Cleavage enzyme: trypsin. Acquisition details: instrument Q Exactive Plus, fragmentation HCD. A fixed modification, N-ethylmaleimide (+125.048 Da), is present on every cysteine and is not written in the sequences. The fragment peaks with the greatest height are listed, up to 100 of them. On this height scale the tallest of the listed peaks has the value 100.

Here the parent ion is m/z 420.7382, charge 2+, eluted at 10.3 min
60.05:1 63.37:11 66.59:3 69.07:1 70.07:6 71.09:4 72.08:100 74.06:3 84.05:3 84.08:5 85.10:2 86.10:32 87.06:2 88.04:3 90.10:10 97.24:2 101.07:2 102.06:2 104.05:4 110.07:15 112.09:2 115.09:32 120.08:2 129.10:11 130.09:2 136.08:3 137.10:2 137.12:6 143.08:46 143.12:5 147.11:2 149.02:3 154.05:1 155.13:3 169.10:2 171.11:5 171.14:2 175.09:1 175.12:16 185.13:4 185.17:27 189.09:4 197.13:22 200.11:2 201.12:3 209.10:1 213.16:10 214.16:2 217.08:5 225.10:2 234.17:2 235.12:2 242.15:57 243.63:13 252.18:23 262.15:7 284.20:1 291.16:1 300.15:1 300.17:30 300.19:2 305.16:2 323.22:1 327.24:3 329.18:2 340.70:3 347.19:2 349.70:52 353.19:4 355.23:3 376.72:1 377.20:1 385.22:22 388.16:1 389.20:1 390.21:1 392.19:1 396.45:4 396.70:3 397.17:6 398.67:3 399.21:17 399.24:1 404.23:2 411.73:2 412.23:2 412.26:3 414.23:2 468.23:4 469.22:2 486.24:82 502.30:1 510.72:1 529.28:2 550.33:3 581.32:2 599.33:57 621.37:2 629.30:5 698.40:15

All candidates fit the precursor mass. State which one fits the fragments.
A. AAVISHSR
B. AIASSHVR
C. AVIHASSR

Option A: AAVISHSR. Number of matched b and y ions: 13 for A, 3 for B and 5 for C.

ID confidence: firm, 99%
Ions assigned: immonium V 72.08; y4+ 486.24; b3+ 242.15; y5+ 599.33; y6++ 349.70; b2+ 143.08; a2+ 115.09; immonium L/I 86.10; y5++ 300.17; VI-CO internal 185.17; y7++ 385.22; y3+ 399.21; y1+ 175.12; y6+ 698.40; immonium H 110.07; y4++ 243.63; VI internal 213.16; y2+ 262.15; AV internal 171.11; AV-CO internal 143.12; y4-H2O+ 468.23; b4+ 355.23; y6-H2O++ 340.70; a4+ 327.24; IS internal 201.12; y4-NH3+ 469.22; SH internal 225.10; y5-H2O+ 581.32; VIS internal 300.19; a3+ 214.16; precursor-NH3++ 412.23; precursor-H2O++ 411.73; immonium R-NH3 112.09; AVI internal 284.20; immonium S 60.05; y5-H2O++ 291.16